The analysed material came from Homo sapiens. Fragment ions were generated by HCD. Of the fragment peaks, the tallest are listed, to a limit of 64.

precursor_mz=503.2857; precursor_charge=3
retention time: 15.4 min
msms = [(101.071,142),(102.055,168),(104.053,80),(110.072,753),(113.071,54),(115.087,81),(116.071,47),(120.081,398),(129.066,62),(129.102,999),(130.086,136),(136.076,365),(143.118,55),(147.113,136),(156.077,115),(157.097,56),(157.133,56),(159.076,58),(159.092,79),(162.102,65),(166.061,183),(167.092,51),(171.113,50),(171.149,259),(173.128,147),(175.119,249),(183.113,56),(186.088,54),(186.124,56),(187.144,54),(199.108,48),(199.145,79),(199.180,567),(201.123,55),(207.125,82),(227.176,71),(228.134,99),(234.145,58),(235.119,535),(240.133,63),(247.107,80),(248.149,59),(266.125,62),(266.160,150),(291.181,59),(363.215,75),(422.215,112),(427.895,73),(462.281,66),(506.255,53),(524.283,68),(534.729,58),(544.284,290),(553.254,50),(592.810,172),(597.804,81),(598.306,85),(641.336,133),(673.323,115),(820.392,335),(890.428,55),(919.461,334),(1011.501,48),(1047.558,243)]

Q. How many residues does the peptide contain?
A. Length: 13 residues.

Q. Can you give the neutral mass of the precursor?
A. 1506.835 Da, found by subtracting 1.00728 from the m/z and multiplying the difference by 3.

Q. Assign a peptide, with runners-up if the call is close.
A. LLPHKVFEGNRPT [very high, 99%]

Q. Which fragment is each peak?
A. 102.055: y1-H2O; 110.072: imm(H); 120.081: imm(F); 199.108: y2-H2O; 199.180: a2; 227.176: b2; 363.215: PHK internal; 427.895: y11+++; 462.281: PHKV internal; 524.283: y9++; 544.284: y5; 592.810: y10++; 641.336: y11++; 673.323: y6; 820.392: y7; 919.461: y8; 1047.558: y9